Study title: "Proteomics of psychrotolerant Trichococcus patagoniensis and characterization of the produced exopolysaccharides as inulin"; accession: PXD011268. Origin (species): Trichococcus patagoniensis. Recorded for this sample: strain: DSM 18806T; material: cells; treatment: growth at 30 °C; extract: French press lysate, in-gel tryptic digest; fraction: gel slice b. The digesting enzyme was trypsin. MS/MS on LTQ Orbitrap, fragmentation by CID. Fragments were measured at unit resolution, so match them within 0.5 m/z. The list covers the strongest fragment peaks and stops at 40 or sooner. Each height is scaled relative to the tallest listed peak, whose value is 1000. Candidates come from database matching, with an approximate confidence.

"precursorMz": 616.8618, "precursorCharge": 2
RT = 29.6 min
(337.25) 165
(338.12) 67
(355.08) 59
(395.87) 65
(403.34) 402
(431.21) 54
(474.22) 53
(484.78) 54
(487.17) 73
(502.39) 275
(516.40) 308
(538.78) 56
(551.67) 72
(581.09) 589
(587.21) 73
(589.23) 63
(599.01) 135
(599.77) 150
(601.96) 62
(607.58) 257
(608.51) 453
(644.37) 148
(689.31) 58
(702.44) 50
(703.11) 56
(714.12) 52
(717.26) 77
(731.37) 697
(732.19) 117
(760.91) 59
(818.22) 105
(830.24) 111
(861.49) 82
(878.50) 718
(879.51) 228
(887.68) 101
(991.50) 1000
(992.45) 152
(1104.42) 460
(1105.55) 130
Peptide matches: {"KLLFSQLGNGR": "99%"}
PTMs: none | Theoretical neutral mass: 1231.7037 Da | Backbone bonds with an ion: 8 of 10 | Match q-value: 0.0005 | Protein: UDP-N-acetylmuramyl-tripeptide synthetase (murE, A0A2T5IMI4) | Location: 223-233 | Species: Trichococcus patagoniensis | Precursor neutral mass: 1231.709 Da | Residues whose order the peaks leave open: N9-R11
Ions assigned: y4+ 403.34, y5+ 516.40, y6+ 644.37, y7+ 731.37, y8+ 878.50, y9+ 991.50, y10+ 1104.42, b4+ 502.39, b5+ 589.23, b6+ 717.26, b8+ 887.68, y8-NH3+ 861.49, b3-H2O+ 337.25, a4+ 474.22, y7+ M+1 732.19, y8+ M+1 879.51, y9+ M+1 992.45, y10+ M+1 1105.55